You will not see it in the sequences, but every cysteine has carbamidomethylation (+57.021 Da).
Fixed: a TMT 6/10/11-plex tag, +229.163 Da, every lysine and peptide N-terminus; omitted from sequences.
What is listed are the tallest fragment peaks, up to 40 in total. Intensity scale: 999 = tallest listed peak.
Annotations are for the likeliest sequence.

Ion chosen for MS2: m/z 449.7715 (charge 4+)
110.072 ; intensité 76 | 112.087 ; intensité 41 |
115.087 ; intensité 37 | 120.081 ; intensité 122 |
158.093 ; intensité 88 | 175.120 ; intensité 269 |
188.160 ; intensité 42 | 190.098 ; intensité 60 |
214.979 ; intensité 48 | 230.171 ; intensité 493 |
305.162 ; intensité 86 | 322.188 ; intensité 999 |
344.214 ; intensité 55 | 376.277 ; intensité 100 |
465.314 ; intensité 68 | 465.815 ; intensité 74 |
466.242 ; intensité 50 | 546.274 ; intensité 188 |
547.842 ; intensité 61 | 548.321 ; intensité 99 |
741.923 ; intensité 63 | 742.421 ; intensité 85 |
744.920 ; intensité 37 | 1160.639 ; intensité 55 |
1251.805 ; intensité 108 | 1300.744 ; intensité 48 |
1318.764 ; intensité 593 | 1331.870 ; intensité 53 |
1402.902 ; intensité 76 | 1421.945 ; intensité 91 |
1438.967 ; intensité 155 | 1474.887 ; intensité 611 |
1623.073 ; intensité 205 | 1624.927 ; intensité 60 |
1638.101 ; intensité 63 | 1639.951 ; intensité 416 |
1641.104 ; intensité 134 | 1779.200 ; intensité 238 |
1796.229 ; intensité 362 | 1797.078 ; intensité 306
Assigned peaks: {"y1": 175.120, "y2": 322.188, "b1": 344.214, "b3": 546.274, "b7": 1474.887, "y1-NH3": 158.093, "y2-NH3": 305.162, "imm. R-NH3": 112.087, "imm. F": 120.081, "intact tag": 230.171}
Ranking:
* NSDVKKDFR (very high)
PTMs: only the fixed ones
Molecular formula: C71[13C]12H137N18[15N]3O22
Mass error: +0.5 ppm
Share of listed intensity explained: 43%
Cleavages seen: 4 of 8
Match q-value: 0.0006
Observed mass: 1795.057 Da
Residues whose order the peaks leave open: S2-D3, V4-D7

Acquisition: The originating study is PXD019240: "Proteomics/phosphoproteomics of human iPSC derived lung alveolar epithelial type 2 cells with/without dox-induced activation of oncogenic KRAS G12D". The specimen is from Homo sapiens. The sample: strain: iPSC line with NKX2-1 GFP and SFTPC tdTomato reporters; material: iPSC-derived alveolar epithelial type 2 cells; genotype: doxycycline-inducible KRAS G12D in AAVS1; extract: whole proteome; tmt mix: doxycycline vs vehicle. The digestion used trypsin. MS instrument: Q Exactive HF-X. The software merged each recognised isotope cluster into one peak at charge 1.